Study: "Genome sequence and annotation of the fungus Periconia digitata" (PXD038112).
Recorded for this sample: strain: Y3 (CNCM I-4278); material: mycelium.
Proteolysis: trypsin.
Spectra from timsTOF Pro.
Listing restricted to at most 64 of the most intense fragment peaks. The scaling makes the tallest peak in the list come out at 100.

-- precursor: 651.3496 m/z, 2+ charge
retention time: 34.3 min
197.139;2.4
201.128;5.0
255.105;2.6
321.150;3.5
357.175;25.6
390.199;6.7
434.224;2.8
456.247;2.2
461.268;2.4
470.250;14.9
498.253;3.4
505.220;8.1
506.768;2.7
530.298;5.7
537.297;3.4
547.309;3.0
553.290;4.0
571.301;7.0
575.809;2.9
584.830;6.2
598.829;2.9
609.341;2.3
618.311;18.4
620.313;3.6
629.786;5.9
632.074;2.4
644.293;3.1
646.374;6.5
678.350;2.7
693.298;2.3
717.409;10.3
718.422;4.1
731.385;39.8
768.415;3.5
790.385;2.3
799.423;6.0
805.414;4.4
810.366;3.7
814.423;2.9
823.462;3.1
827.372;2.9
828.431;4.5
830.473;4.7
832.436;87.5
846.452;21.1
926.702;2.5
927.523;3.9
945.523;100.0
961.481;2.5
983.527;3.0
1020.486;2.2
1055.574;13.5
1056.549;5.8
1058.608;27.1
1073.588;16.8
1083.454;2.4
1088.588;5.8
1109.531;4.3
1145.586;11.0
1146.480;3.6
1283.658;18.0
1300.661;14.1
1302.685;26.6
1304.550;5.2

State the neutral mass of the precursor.
1300.685 Da, the result of (m/z minus 1.00728) times 2.

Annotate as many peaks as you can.
y4+ 434.224
y5+ +L 547.309
y6+ +V 646.374
y7+ +A 717.409
y8+ +E 846.452
y9+ +V 945.523
y10+ +L 1058.608
b3+ +DQL 357.175
b4+ +V 456.247
y8-H2O+ 828.431
y9-H2O+ 927.523
y11-H2O++ 584.830

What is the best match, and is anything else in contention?
  DQLVEAVLSEAK | secure